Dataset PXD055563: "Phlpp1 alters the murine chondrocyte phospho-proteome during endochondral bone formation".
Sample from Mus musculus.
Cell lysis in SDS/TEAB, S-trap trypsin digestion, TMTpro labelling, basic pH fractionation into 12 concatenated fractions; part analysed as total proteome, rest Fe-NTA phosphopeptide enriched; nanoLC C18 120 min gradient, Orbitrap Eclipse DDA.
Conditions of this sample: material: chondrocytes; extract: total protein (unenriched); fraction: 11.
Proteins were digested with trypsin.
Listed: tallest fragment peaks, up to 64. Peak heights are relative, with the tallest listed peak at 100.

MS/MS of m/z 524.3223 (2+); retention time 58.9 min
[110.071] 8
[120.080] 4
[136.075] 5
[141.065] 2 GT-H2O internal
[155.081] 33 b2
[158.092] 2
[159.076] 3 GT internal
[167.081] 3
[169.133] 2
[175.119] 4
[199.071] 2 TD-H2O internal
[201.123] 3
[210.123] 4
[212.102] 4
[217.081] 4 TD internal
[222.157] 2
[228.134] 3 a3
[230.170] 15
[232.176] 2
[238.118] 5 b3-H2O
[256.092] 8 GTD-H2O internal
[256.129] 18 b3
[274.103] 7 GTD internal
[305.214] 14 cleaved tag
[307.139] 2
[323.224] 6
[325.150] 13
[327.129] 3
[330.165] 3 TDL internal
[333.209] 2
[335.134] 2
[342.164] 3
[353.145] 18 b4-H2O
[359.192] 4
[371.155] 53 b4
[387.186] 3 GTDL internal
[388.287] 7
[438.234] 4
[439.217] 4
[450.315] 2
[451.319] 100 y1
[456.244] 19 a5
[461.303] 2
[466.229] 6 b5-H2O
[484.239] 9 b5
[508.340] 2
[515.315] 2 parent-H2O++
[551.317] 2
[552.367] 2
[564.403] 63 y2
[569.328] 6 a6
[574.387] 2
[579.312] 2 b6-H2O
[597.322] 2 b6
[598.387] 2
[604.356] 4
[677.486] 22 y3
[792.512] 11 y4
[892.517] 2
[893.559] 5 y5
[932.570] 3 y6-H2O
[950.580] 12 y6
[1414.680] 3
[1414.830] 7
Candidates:
* PGTDLLK[+304.2071] - 0.99
Modifications: a TMTpro tag on K7; Molecular formula: C41[13C]7H83N9[15N]2O14; Intensity explained: 77%; Bond coverage: 6 of 6; From protein: Sphingosine-1-phosphate lyase 1 (Sgpl1, Q8R0X7); Organism: Mus musculus; Precursor neutral mass: 1046.630 Da; Order taken from the database: none